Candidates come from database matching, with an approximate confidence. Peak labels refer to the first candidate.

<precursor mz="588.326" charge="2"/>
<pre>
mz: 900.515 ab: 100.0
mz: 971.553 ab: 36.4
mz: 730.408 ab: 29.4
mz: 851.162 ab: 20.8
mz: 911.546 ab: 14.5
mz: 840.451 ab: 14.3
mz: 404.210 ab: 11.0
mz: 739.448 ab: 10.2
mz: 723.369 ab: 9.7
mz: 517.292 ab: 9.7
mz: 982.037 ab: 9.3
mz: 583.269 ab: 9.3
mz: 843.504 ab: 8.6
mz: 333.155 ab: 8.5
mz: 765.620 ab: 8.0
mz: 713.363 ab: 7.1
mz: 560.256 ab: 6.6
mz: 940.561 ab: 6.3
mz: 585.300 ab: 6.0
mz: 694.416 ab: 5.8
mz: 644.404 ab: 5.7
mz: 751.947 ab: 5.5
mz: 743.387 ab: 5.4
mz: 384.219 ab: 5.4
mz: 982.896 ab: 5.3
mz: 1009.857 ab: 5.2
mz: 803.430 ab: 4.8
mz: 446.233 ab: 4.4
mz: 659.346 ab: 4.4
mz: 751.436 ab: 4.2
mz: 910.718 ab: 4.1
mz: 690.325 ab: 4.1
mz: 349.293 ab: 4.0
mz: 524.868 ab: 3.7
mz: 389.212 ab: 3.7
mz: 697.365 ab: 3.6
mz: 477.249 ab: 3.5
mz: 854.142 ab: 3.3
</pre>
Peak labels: 404.210: y4, 517.292: y5 +I, 730.408: y7 +NV, 843.504: y8 +I, 900.515: y9 +G, 971.553: y10 +A, 333.155: b3 +(+57.02)-FAG, 446.233: b4 +I, 659.346: b6 +NV
ID: (+57.02)-FAGINVIDAAK
Estimated confidence: fairly high
Modifications: carbamidomethylation on the N-terminus
Elemental formula: C53H86N14O16
Matched intensity: 52%
Backbone bonds with an ion: 6 of 10
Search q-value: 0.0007
From protein: glucan endo-1,3-beta-D-glucosidase (P43SY_009662, A0AAD5LAH7)
Protein positions: 65-75

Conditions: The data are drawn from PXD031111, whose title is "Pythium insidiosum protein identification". Source species: Pythium sp. PV So7. Experimental condition: strain: Pi-S; material: cell-free culture filtrate; medium: Sabouraud dextrose broth; time: 7 days; treatment: 37 °C (body temperature). Digestion: trypsin. Spectra were acquired on Bruker Daltonics micrOTOF series.